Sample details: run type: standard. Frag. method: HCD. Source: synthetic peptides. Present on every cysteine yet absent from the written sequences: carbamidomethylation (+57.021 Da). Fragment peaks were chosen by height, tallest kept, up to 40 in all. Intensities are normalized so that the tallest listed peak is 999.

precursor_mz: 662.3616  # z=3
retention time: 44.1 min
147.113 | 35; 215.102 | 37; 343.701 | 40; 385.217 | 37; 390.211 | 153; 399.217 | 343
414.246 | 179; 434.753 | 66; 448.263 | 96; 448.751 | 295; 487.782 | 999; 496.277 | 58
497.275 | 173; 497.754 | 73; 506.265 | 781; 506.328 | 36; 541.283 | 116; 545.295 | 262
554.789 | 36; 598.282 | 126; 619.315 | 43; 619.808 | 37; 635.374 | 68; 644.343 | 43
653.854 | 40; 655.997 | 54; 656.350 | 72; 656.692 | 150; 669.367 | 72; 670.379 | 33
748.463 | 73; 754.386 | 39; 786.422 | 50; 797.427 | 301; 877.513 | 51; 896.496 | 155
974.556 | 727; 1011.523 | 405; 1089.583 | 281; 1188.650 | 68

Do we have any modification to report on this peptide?
Modifications to report: none.

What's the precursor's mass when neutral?
Neutral mass = 3 × (m/z − 1.00728) = 1984.063 Da.

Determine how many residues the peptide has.
Number of residues: 18.

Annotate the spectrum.
y1 +K 147.11, y5 635.37, y6 +I 748.46, y8 +PE 974.56, y8^2 487.78, y9 +D 1089.58, y9^2 545.30, y10 +V 1188.65, y14^2 786.42, b4 414.25, b7 +PGT 669.37, b8 +Q 797.43, b8^2 399.22, b9 +V 896.50, b9^2 448.75, b10 +D 1011.52, b10^2 506.27, b11^2 +P 554.79, b12^2 +E 619.32, b8-H2O^2 390.21, b10-NH3^2 497.75, parent-NH3^3 656.69, internal VD 215.10, internal PGTQVD 598.28

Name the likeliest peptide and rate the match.
SGLRPGTQVDPEIELFVK
Est. probability: 99%

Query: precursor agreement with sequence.
Theory gives m/z 662.3616; the error is then 0.0 ppm.

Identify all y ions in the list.
y1, y5, y6, y8, y9, y10 and y14.